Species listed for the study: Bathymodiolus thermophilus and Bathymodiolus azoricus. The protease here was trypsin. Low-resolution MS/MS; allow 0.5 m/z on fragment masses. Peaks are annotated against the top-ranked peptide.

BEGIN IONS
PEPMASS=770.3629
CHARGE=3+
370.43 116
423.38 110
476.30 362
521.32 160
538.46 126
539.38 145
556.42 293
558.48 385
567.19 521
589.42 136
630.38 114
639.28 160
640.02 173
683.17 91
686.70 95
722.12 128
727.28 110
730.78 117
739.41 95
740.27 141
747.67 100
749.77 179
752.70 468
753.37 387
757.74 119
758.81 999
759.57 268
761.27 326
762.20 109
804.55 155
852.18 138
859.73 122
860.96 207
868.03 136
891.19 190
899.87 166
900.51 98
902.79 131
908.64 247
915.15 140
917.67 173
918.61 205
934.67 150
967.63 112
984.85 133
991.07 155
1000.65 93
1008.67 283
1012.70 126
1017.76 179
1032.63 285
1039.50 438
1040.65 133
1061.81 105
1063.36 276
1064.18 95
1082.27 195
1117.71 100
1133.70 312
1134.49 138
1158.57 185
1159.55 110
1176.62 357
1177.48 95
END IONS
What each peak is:
476.30  y(4)
589.42  y(5)
630.38  b(13)-H2O 2+
639.28  b(13) 2+
753.37  b(15) 2+
804.55  y(7)
860.96  b(17) 2+
868.03  y(16) 2+
908.64  b(18)-H2O 2+
917.67  b(18) 2+
918.61  y(8)
1008.67  b(20)-H2O 2+
1017.76  b(20) 2+
1032.63  y(9)
1082.27  b(21) 2+
1133.70  y(10)
1158.57  b(12)-H2O
1159.55  b(12)-H2O iso1
1176.62  b(12)
1177.48  b(12) iso1
Peptide call: LTDTGSSDNDGITNNNTITVEK [very likely, 90%]
Bonds covered: 9 of 21
Order not shown by the fragments: L1-S6, S7-I12, N16-T17, T19-V20